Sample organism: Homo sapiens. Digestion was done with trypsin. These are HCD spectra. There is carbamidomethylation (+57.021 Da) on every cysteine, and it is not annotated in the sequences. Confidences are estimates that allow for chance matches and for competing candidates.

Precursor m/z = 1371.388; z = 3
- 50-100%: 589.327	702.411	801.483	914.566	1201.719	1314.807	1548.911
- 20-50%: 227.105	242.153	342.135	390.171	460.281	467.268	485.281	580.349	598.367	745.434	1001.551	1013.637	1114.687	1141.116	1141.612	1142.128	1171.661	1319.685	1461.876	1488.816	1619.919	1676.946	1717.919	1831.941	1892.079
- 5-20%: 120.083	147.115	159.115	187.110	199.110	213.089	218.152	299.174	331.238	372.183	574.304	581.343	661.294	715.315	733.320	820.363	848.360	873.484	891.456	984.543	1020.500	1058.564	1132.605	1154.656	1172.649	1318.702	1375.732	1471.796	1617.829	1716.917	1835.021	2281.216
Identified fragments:
imm(F): 120.08
y1: 147.12
a2: 159.12
b2: 187.11
int(PE-CO): 199.11
int(DP): 213.09
y2: 218.15
int(PE): 227.11
int(IQ): 242.15
int(IQG): 299.17
y3: 331.24
int(DPE): 342.14
int(IEE): 372.18
int(PEY): 390.17
y4: 460.28
b5-H2O: 467.27
b5: 485.28
b6-H2O: 580.35
b6-NH3: 581.34
y5: 589.33
b6: 598.37
y6: 702.41
b7: 745.43
y7: 801.48
b8: 873.48
y8: 914.57
b9: 1001.55
y9: 1013.64
b10: 1058.56
y10: 1114.69
y22-NH3++: 1132.61
y22++: 1141.12
y22++ M+1: 1141.61
b11: 1171.66
y11: 1201.72
y12: 1314.81
b12: 1318.70
b13: 1375.73
y13: 1461.88
b14-NH3: 1471.80
b14: 1488.82
y14: 1548.91
b16: 1716.92
b16 M+1: 1717.92
b17: 1831.94
y18: 1835.02
y19: 1892.08
y22: 2281.22
Likeliest peptide: SVIQGLFQQGLM(+15.99)GIEVDPEYGGTGASFLSTVLVIEELAK
Probability correct: 99%
Molecular formula: C185H295N43O60S; Bonds covered: 29 of 38; From protein: Short/branched chain specific acyl-CoA dehydrogenase, mitochondrial (ACADSB, P45954); Position in protein: 92-130; Protein's organism: Homo sapiens; Neutral mass: 4111.142 Da; Order taken from the database: S1-V2, I3-G5, E15-V16, P18-Y20, G22-A25